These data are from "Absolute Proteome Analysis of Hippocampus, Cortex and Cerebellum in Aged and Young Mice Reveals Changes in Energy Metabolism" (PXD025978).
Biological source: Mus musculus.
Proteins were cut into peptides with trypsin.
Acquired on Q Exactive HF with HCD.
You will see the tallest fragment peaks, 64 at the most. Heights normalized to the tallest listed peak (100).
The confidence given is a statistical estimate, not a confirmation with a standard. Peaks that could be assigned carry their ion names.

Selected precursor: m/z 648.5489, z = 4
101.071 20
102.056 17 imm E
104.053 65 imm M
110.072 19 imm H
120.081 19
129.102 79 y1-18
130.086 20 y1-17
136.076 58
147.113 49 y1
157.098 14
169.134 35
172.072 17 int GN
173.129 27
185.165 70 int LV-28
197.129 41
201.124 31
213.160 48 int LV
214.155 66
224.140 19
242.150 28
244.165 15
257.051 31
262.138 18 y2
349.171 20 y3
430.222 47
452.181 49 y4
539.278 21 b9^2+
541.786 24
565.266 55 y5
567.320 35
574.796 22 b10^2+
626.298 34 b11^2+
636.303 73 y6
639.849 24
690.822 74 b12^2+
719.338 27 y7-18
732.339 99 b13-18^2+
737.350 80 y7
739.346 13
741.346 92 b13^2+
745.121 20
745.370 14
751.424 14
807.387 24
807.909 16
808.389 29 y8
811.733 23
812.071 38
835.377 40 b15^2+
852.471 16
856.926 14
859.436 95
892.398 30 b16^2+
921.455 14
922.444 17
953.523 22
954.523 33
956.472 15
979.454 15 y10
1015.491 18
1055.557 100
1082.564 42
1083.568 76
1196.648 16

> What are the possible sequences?
DNNLVRHLDACETMGNATAICSDK
Confidence: 99%

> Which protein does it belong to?
Plasma membrane calcium-transporting ATPase 2 (Atp2b2, Q9R0K7), residues 432 to 455 (not unique: other genes encoding it, 3).

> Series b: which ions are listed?
b9, b10, b11, b12, b13, b15 and b16.

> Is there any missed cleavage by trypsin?
Total missed: 1 (after R6).

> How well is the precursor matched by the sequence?
Computed m/z 648.5466, giving +3.5 ppm error.